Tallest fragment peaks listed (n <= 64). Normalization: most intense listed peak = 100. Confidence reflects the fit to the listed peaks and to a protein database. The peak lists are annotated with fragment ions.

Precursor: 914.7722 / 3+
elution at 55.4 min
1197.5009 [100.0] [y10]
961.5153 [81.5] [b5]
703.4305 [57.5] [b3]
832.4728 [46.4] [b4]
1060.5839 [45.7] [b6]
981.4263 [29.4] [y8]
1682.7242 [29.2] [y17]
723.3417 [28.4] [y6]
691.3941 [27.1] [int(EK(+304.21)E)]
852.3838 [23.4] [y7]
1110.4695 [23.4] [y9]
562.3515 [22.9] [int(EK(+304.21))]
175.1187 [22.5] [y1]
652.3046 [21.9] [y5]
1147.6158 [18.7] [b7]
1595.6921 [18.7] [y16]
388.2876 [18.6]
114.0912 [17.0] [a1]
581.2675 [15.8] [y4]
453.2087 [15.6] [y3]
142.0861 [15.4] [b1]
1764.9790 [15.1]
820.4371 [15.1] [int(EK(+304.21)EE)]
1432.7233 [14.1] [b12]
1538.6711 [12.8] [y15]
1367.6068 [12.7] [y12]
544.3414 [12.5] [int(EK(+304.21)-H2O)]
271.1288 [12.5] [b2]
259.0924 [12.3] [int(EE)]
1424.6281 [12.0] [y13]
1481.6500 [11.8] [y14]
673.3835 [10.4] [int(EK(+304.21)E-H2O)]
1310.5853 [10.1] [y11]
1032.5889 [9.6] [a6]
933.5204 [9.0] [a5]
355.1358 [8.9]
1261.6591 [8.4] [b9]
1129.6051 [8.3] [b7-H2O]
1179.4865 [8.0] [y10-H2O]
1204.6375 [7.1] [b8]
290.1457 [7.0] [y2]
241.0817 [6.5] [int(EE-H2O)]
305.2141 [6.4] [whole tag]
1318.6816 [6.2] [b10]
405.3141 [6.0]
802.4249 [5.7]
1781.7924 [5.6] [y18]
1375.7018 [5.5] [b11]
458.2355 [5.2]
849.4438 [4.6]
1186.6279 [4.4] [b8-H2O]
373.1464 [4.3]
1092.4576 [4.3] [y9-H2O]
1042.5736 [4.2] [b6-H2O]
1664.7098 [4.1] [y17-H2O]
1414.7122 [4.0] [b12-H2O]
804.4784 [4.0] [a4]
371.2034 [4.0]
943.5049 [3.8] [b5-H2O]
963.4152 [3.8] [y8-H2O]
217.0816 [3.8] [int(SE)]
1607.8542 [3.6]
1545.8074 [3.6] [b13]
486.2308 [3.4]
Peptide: (+42.01)-VEK(+304.21)EEVSGGGGGISEEEAAQYDR 0.99
Mods: acetylation on the N-terminus and a TMTpro tag on K3; Precursor error: -0.2 ppm; Matched intensity: 92%; Cleavages seen: 22 of 22; Measured neutral mass: 2741.295 Da

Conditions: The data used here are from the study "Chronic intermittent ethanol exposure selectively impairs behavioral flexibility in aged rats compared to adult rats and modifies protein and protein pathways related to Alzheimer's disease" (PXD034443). Sample source (organism): Rattus norvegicus. Sample conditions: material: hippocampus; time: aged (70 weeks old at start); tmt mix: ethanol gavage and water gavage rats; fraction: 23. The digestion used trypsin. MS used: Q Exactive HF.